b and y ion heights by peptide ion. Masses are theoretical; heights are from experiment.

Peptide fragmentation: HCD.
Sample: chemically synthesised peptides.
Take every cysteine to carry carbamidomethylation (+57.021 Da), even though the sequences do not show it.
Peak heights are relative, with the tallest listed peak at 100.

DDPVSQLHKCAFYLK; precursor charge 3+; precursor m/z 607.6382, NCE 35
(1179.634, 5) "y_9"
(1066.550, 19) "y_8"
(929.491, 18) "y_7"
(801.396, 21) "y_6"
(795.927, 39) "y_13^2"
(747.400, 50) "y_12^2"
(697.866, 100) "y_11^2"
(654.350, 6) "y_10^2"
(641.366, 8) "y_5"
(590.321, 12) "y_9^2"
(570.329, 5) "y_4"
(533.779, 15) "y_8^2"
(465.249, 7) "y_7^2"
(423.260, 11) "y_3"
(328.114, 11) "b_3"
(260.197, 34) "y_2"
(231.061, 25) "b_2"
(147.113, 49) "y_1"

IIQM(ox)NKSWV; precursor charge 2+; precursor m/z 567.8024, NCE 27
(1021.514, 20) "y_8"
(1017.519, 19) "b_8"
(908.429, 100) "y_7"
(831.439, 59) "b_7"
(780.371, 54) "y_6"
(744.407, 12) "b_6"
(633.336, 18) "y_5"
(616.312, 6) "b_5"
(519.293, 6) "y_4"
(511.260, 20) "y_8^2"
(509.263, 20) "b_8^2"
(502.269, 11) "b_4"
(454.718, 76) "y_7^2"
(416.223, 7) "b_7^2"
(391.198, 4) "y_3"
(355.234, 17) "b_3"
(304.166, 24) "y_2"
(227.175, 62) "b_2"
(118.086, 26) "y_1"

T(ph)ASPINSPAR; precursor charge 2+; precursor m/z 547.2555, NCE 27
(912.490, 3) "y_9"
(841.453, 11) "y_8"
(754.421, 100) "y_7"
(657.368, 10) "y_6"
(544.284, 20) "y_5"
(430.241, 10) "y_4"
(421.230, 17) "y_8^2"
(377.714, 59) "y_7^2"
(343.209, 7) "y_3"
(340.090, 11) "b_3"
(253.058, 23) "b_2"
(175.119, 5) "y_1"

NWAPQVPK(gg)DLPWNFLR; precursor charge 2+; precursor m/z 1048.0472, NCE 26
(1723.928, 15) "y_13"
(1498.817, 5) "y_11"
(1399.748, 51) "y_10"
(1060.557, 5) "y_8"
(991.026, 7) "y_15^2"
(945.531, 6) "y_7"
(897.986, 28) "y_14^2"
(862.468, 100) "y_13^2"
(832.446, 10) "y_6"
(749.912, 5) "y_11^2"
(700.378, 8) "y_10^2"
(696.346, 24) "b_6"
(469.219, 2) "b_4"
(372.167, 16) "b_3"
(301.130, 17) "b_2"
(175.119, 4) "y_1"

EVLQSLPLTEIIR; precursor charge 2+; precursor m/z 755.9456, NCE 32
(1282.773, 6) "y_11"
(1169.689, 15) "y_10"
(1041.630, 38) "y_9"
(954.598, 15) "y_8"
(841.514, 100) "y_7"
(744.461, 3) "y_6"
(631.377, 4) "y_5"
(557.293, 3) "b_5"
(530.330, 2) "y_4"
(470.261, 2) "b_4"
(421.261, 4) "y_7^2"
(401.287, 3) "y_3"
(342.202, 5) "b_3"
(288.203, 2) "y_2"
(229.118, 20) "b_2"
(175.119, 4) "y_1"

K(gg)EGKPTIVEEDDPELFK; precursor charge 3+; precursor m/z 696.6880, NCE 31
(1531.753, 4) "y_13"
(1220.568, 20) "y_10"
(1121.500, 62) "y_9"
(1096.600, 5) "b_9"
(992.457, 46) "y_8"
(967.557, 16) "b_8"
(923.459, 3) "y_16^2"
(897.941, 4) "b_15^2"
(868.489, 45) "b_7"
(863.415, 32) "y_7"
(858.938, 8) "y_15^2"
(841.399, 3) "b_14^2"
(766.380, 6) "y_13^2"
(755.405, 15) "b_6"
(748.388, 19) "y_6"
(728.352, 7) "b_12^2"
(670.838, 4) "b_11^2"
(654.357, 4) "b_5"
(633.361, 100) "y_5"
(557.304, 13) "b_4"
(548.803, 7) "b_9^2"
(536.308, 4) "y_4"
(484.282, 12) "b_8^2"
(434.748, 21) "b_7^2"
(429.209, 4) "b_3"
(407.265, 13) "y_3"
(378.206, 6) "b_6^2"
(372.188, 17) "b_2"
(317.184, 4) "y_5^2"
(294.181, 28) "y_2"
(147.113, 12) "y_1"